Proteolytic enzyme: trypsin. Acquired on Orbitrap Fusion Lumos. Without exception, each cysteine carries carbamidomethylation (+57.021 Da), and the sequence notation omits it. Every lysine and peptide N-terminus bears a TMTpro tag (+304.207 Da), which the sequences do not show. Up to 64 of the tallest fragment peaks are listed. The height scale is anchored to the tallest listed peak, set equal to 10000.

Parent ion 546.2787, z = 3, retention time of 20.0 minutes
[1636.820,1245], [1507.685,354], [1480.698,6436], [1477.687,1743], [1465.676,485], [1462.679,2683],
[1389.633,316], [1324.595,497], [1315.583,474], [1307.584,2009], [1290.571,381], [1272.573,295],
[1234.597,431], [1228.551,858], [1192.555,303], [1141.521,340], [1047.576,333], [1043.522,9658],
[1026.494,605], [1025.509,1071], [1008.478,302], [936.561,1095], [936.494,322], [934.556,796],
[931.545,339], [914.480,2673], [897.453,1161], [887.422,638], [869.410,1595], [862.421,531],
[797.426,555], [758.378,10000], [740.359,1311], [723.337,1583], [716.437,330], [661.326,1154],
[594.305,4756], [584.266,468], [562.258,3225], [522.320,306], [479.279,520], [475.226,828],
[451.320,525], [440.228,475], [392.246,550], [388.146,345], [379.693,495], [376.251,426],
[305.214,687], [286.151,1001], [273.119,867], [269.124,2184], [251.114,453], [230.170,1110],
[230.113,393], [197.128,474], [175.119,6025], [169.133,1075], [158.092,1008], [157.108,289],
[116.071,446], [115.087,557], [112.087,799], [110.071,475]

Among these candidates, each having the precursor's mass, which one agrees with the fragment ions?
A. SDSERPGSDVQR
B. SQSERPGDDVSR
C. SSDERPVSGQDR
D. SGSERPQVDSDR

It is C, SSDERPVSGQDR. Series b and y, matched ions: 10 for A, 2 for B, 12 for C and 2 for D.

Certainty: 99%
Peak labels: y7 758.378, y9 1043.522, y1 175.119, b3 594.305, y5 562.258, y8 914.480, precursor 1636.820, y8-17 897.453, y6 661.326, PV-28 internal 169.133, y9-18 1025.509, y1-17 158.092, ER internal 286.151, y2-17 273.119, y11-17 1228.551, y4 475.226, immonium R-17 112.087, intact tag 305.214, y9-17 1026.494, b1 392.246, b5-17 862.421, b2 479.279, y7^2+ 379.693, b5^2+ 440.228, PV internal 197.128, PVSGQD internal 584.266, SGQD internal 388.146, y10-17 1141.521, y1-18 157.108